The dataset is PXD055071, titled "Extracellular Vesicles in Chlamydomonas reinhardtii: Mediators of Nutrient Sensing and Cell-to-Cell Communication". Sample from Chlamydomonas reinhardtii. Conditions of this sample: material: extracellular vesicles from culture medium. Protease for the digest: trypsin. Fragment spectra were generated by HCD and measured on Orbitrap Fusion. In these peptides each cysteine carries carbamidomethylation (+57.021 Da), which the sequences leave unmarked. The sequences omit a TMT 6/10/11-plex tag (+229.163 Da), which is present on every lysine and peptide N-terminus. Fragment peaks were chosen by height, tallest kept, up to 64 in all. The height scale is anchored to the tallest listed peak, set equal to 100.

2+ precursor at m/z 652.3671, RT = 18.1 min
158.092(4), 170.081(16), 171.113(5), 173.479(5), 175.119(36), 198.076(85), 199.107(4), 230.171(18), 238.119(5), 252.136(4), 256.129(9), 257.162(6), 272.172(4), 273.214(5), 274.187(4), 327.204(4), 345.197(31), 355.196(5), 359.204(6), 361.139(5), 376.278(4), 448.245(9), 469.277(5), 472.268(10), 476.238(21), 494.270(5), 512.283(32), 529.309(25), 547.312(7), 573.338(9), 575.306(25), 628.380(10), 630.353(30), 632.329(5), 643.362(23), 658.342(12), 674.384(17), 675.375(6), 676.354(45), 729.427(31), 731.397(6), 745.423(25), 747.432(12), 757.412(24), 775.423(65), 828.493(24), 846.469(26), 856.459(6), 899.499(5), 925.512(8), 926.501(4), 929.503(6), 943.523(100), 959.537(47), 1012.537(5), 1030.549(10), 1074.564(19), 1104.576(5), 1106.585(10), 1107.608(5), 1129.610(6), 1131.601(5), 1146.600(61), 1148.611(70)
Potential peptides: {"DMVTVPGTVR": "very high"}
Modified residues: only the fixed ones; Calculated mass: 1302.7169 Da; Explained intensity: 49%; Bond coverage: 8 of 9; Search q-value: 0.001; Precursor neutral mass: 1302.720 Da; Residues the ladder does not order: P6-G7
Fragment ions: 775.423 b5 | 959.537 y9 | 676.354 b4 | 175.119 y1 | 512.283 y5-17 | 345.197 b1 | 729.427 y7 | 529.309 y5 | 575.306 b3 | 757.412 b5-18 | 828.493 y8 | 643.362 precursor-18(2+) | 476.238 b2 | 230.171 cleaved tag | 658.342 b4-18 | 747.432 a5 | 1030.549 b8 | 628.380 y6 | 448.245 a2 | 256.129 int(PGT) | 547.312 a3 | 929.503 b7 | 1129.610 b9 | 257.162 y2-17 | 355.196 int(TVPG) | 238.119 int(PGT-18) | 1012.537 b8-18 | 158.092 y1-17 | 274.187 y2